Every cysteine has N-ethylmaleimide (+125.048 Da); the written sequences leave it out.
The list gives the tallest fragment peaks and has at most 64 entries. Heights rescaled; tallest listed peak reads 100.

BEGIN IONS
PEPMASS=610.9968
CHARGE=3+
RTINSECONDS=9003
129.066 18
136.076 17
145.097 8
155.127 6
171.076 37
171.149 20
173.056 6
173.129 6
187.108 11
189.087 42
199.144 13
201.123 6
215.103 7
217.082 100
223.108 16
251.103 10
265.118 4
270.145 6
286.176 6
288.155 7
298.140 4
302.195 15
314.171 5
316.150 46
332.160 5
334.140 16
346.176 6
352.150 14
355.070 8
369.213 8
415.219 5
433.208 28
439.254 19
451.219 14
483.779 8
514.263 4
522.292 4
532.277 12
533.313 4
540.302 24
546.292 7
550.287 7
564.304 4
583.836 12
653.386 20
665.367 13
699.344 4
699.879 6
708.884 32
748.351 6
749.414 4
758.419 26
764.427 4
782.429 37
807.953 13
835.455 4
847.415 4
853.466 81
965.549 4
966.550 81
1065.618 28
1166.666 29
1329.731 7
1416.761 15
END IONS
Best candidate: TDVVSYTVLAELTHFK(+8), 0.99
Chemical formula: C78[13C]6H131N17[15N]2O26 | Calculated mass: 1829.9655 Da | Precursor mass error: +1.7 ppm | Bond coverage: 14 of 15 | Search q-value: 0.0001 | Protein: Sorting nexin (SH3PX1, Q9NCC3) | Position in protein: 513-528 | Order taken from the database: T1-D2
Peak assignments:
* 217.082 = b2
* 966.550 = y8
* 853.466 = y7
* 316.150 = b3
* 189.087 = a2
* 782.429 = y6
* 708.884 = y12++
* 1166.666 = y10
* 1065.618 = y9
* 758.419 = y13++
* 540.302 = y4
* 171.149 = int(VV-CO)
* 653.386 = y5
* 439.254 = y3
* 136.076 = imm Y
* 334.140 = int(SYT-H2O)
* 223.108 = int(SY-CO)
* 302.195 = y2
* 1416.761 = y12
* 451.219 = int(VSYT)
* 352.150 = int(SYT)
* 807.953 = y14++
* 665.367 = y11++
* 199.144 = int(VV)
* 583.836 = y10++
* 187.108 = int(VS)
* 251.103 = int(SY)
* 483.779 = y8++
* 215.103 = int(DV)
* 288.155 = a3
* 1329.731 = y11
* 173.129 = int(TV-CO)
* 699.879 = y12-H2O++
* 748.351 = b7-H2O
* 286.176 = int(VVS)
* 155.127 = y1
* 201.123 = int(TV)
* 415.219 = b4
* 314.171 = int(DVV)
* 847.415 = b8-H2O
* 298.140 = b3-H2O
* 533.313 = y9++
* 265.118 = int(YT)
* 522.292 = y4-H2O
* 835.455 = y7-H2O
* 749.414 = y13-H2O++

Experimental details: Material from Drosophila melanogaster was analysed. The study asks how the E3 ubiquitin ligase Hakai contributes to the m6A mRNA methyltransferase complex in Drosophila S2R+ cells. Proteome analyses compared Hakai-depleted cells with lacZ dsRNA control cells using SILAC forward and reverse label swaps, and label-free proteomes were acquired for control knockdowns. Experimental condition: strain: S2R+; material: cells; silac mix: Hakai knockdown (heavy) vs lacZ control knockdown (light), forward. Proteolysis was carried out with trypsin. Acquisition details: instrument Q Exactive Plus, fragmentation HCD.